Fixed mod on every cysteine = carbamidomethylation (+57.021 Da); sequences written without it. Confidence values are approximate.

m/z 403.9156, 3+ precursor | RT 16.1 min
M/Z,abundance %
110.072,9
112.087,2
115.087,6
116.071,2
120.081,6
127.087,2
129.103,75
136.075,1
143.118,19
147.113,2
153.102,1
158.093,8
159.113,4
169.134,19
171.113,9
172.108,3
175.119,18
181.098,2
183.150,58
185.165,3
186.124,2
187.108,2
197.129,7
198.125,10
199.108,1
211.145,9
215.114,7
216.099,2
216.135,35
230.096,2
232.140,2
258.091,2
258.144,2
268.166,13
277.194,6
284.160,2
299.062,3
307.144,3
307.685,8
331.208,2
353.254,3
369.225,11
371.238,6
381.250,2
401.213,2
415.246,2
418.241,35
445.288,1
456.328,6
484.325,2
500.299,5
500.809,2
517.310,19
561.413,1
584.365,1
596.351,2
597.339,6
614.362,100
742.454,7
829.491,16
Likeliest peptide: PIGISKPVSVGR
Match confidence: almost certain, 99%
Alternative assignments: none in contention
Mods: none
Formula: C54H96N16O15
Precursor mass error: +0.7 ppm
Bonds covered: 10 of 11
Species: Homo sapiens
Precursor neutral mass: 1208.725 Da
Residues whose order the peaks leave open: P1-I2
Fragment matches:
112.087  imm(R-NH3)
143.118  internal IG-CO
158.093  y1-NH3
159.113  internal VS-CO
169.134  internal PV-CO
171.113  internal IG
175.119  y1
183.150  a2
187.108  internal VS
197.129  internal PV
198.125  internal SK-H2O
211.145  b2
215.114  y2-NH3
216.135  internal SK
232.140  y2
258.144  internal GIS
268.166  b3
284.160  internal PVS
307.685  y6(2+)
331.208  y3
353.254  a4
381.250  b4
401.213  y4-NH3
415.246  y8(2+)
418.241  y4
500.299  y10(2+)
517.310  y5
596.351  y6-H2O
597.339  y6-NH3
614.362  y6
742.454  y7
829.491  y8

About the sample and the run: The origin of the sample is Homo sapiens. Sample details: strain: primary human umbilical vein endothelial cells (HUVEC); material: cells; extract: nuclear protein fraction; treatment: untreated control; method: Q Exactive, data-dependent label-free. Peptides were generated by digestion with trypsin. Frag. method: HCD.